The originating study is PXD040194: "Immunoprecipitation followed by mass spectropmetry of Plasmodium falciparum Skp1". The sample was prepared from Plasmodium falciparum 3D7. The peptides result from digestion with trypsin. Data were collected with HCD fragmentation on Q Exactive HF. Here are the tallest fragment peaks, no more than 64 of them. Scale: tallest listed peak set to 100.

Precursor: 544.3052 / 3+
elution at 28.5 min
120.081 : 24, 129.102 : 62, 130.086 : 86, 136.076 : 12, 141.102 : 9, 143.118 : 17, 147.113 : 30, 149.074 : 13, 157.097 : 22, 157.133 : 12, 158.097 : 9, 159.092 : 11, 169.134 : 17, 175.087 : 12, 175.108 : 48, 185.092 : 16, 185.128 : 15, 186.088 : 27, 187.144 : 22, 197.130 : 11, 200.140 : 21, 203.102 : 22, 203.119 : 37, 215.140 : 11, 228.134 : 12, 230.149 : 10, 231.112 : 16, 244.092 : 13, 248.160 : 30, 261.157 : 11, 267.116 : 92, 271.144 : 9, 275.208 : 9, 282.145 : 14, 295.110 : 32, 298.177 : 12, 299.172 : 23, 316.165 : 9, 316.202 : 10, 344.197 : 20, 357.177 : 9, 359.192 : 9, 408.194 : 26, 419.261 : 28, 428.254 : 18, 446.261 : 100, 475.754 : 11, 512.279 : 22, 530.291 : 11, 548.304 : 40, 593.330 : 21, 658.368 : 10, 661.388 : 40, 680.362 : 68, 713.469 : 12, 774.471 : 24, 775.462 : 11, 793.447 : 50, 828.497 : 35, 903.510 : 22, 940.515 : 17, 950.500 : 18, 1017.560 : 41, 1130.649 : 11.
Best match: TTIANINELIEGSKK
Estimated probability: 99%
Formula: C70H123N19O25 | Calculated mass: 1629.8938 Da | Precursor mass error: +0.0 ppm | Intensity explained: 35% | Bonds covered: 11 of 14 | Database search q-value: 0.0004 | Source protein: Merozoite surface protein 1 (MSP1, Q8I0U8) | Species: Plasmodium falciparum | Precursor neutral mass: 1629.894 Da | Order taken from the database: A4-N5, G12-S13
Ions assigned:
129.102 → y1-H2O
130.086 → y1-NH3
147.113 → y1
175.108 → a2
185.092 → b2-H2O
203.102 → b2
275.208 → y2
298.177 → b3-H2O
299.172 → IAN internal
357.177 → INE internal
419.261 → y4
530.291 → y5-H2O
548.304 → y5
658.368 → y12(2+)
661.388 → y6
774.471 → y7
903.510 → y8
1017.560 → y9
1130.649 → y10